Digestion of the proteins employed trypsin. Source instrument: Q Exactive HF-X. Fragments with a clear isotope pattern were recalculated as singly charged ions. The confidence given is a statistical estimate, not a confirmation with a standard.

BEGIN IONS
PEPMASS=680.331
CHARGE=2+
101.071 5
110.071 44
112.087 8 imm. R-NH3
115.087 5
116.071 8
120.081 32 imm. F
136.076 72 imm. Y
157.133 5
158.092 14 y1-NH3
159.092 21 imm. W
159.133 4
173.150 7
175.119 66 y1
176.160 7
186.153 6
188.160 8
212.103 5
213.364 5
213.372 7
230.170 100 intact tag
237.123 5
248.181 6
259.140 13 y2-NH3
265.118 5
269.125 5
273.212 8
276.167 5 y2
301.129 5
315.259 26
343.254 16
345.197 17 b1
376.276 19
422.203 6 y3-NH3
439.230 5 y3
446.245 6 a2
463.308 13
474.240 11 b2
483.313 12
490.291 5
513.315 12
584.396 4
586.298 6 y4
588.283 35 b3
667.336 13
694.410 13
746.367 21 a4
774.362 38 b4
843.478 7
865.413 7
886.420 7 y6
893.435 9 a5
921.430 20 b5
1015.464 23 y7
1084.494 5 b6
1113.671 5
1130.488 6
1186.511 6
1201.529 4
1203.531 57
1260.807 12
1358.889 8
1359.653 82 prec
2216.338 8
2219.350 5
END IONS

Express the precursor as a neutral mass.
Take the m/z, subtract 1.00728, multiply what remains by 2, and you get 1358.647 Da.

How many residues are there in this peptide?
The peptide has 8 residues.

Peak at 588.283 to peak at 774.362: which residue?
With a residue mass of 186.079, tryptophan (W) matches the gap of 186.079.

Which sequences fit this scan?
(tmt)-DENWFYTR (99%)

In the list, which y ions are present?
y1, y2, y3, y4, y6 and y7.

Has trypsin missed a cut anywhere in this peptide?
Zero.

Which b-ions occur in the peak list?
b1, b2, b3, b4, b5 and b6.